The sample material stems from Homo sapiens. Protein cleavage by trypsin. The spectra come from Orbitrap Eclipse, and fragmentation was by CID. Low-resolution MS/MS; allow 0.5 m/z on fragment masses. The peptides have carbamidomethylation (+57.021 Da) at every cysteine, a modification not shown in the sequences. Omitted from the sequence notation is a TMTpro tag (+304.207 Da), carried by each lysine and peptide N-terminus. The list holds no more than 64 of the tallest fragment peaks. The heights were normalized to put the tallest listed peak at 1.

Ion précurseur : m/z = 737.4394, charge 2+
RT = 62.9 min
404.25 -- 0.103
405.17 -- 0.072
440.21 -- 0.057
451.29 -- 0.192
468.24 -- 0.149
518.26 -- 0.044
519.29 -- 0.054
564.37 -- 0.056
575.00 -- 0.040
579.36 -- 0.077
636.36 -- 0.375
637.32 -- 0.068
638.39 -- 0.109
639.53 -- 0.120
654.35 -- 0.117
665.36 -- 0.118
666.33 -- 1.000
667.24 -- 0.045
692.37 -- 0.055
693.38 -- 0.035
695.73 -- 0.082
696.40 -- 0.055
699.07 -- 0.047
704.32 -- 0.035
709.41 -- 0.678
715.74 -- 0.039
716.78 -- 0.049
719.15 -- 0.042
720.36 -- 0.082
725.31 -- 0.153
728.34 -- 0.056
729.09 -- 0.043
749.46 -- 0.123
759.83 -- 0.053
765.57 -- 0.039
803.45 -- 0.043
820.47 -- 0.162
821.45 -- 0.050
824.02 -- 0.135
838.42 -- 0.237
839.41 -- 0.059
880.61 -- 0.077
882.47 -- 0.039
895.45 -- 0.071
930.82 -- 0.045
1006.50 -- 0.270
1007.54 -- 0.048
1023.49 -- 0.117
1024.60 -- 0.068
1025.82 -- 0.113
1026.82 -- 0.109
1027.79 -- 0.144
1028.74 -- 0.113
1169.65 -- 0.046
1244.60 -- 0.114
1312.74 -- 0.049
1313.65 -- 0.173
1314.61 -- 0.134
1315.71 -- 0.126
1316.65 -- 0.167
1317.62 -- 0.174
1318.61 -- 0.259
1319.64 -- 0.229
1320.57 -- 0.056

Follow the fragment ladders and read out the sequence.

Precursor m/z 737.4394 at 2+ works out to 1472.864 Da neutral mass.

The y ladder begins at 19.018 (water plus a proton) and is read from the C-terminus:
y1 451.29: +432.27 = K(+304.21)
y2 579.36: +128.07 = Q
y3 636.36: +57.00 = G
y4 749.46: +113.10 = L/I
Delta mass, final y ion to intact peptide (MH+): 724.41 = an unread stretch

For the b series, read from the N-terminus and start from a proton (1.007):
b1 468.24: +467.23 = Y with the terminal +304.21
b2 654.35: +186.11 = W
b3 725.31: +70.96 = A
b4 838.42: +113.11 = L/I
b5 895.45: +57.03 = G
b6 1023.49: +128.04 = Q
From the end of the b ladder to the whole peptide (MH+, less water): 432.37 = K(+304.21)

The peptide YWALGQK is the match, with a theoretical mass of 1472.864 Da. The ladders do not distinguish L from I.

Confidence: 99%
Marked peaks: y3 636.36 | y6 or b6-NH3 1006.50 | b4 838.42 | y1 451.29 | y5 or b4-H2O 820.47 | b3 725.31 | b1 468.24 | y4 749.46 | b2 654.35 | b6 1023.49 | y2 579.36 | b5 895.45 | b6+i 1024.60 | b4+i 839.41 | a1 440.21 | y5-NH3 803.45